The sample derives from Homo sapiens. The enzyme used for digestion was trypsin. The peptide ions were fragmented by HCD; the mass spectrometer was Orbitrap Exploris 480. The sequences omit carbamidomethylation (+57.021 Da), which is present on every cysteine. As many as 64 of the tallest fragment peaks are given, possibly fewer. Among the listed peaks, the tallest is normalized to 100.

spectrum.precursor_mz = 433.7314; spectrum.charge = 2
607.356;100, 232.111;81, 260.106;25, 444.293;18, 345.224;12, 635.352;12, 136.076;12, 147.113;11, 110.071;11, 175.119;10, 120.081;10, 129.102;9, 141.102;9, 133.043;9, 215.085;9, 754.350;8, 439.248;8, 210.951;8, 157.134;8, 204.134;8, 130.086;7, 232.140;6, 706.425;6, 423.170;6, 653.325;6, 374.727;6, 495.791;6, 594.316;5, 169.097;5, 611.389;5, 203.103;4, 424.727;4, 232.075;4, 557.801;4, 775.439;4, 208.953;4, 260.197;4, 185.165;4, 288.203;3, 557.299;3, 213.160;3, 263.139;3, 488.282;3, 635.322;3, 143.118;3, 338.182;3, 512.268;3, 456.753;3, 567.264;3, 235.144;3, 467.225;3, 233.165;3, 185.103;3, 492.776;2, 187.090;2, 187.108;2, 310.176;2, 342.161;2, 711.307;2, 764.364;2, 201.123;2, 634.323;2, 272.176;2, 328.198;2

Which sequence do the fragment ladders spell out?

The 2+ precursor at m/z 433.7314 corresponds to a neutral mass of 865.448 Da.

y ladder (C-terminus first), start = water + proton (19.018):
y1 175.119: +156.101 = R
y2 232.140: +57.021 = G
y3 345.224: +113.084 = L/I
y4 444.293: +99.069 = V
y5 607.356: +163.063 = Y
y6 706.425: +99.069 = V
Beyond the last y ion, up to the whole peptide (MH+): 160.03 = C(+57.02)

b ions in order from the N-terminus, measured from a proton (1.007):
b2 260.106: +259.099 = perhaps C(+57.02) + V, or M + Q (order unknown)
b3 423.170: +163.064 = Y
b5 635.322: +212.152 = perhaps L/I + V (order unknown)
Step from the last b ion to MH+ less water: 213.12 = perhaps G + R, or N + V (order unknown)

For the matched peptide, CVYVIGR, the calculated mass is 865.448 Da. Telling L from I takes more than these masses.

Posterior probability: 99%
Peak annotations: 133.043 is a1 | 136.076 is immonium Y | 175.119 is y1 | 185.165 is int(VI-28) | 213.160 is int(VI) | 232.111 is a2 | 232.140 is y2 | 235.144 is int(VY-28) | 260.106 is b2 | 263.139 is int(VY) | 328.198 is y3-17 | 345.224 is y3 | 423.170 is b3 | 424.727 is prec-18^2 | 444.293 is y4 | 607.356 is y5 | 635.322 is b5 | 706.425 is y6